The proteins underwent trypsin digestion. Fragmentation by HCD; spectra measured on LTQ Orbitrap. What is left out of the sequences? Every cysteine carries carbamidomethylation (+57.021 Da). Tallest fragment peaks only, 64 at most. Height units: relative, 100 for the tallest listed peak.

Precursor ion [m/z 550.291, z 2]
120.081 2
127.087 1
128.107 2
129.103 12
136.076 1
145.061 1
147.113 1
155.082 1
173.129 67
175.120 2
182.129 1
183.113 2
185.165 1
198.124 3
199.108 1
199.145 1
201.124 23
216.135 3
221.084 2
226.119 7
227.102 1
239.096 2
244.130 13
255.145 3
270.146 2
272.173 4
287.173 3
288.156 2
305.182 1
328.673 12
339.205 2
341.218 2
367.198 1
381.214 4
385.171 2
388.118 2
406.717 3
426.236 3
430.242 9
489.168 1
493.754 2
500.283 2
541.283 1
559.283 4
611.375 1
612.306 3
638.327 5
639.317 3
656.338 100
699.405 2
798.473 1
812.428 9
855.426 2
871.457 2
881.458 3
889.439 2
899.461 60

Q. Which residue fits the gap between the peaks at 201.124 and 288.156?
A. Gap: 87.032 | Match: serine (S) | Residue mass: 87.032

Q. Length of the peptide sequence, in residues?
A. 10 residues in total.

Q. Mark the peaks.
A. 175.120 = y1 +R | 272.173 = y2 +P | 430.242 = y4 +GT | 559.283 = y5 +E | 656.338 = y6 +P | 328.673 = y6^2 | 812.428 = y7 +K[Formyl] | 406.717 = y7^2 | 899.461 = y8 +S | 201.124 = b2 +SI | 288.156 = b3 +S | 255.145 = y2-NH3 | 638.327 = y6-H2O | 639.317 = y6-NH3 | 881.458 = y8-H2O | 183.113 = b2-H2O | 270.146 = b3-H2O | 426.236 = b4-H2O | 173.129 = a2 | 541.283 = p-H2O^2 | 199.108 = internal TP | 216.135 = internal SK[Formyl]-CO | 226.119 = internal SK[Formyl]-H2O | 227.102 = internal PE | 244.130 = internal SK[Formyl] | 385.171 = internal PEGT

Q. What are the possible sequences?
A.
1) SISK[Formyl]PEGTPR: 90%

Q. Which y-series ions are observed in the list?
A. y1, y2, y4, y5, y6, y7 and y8.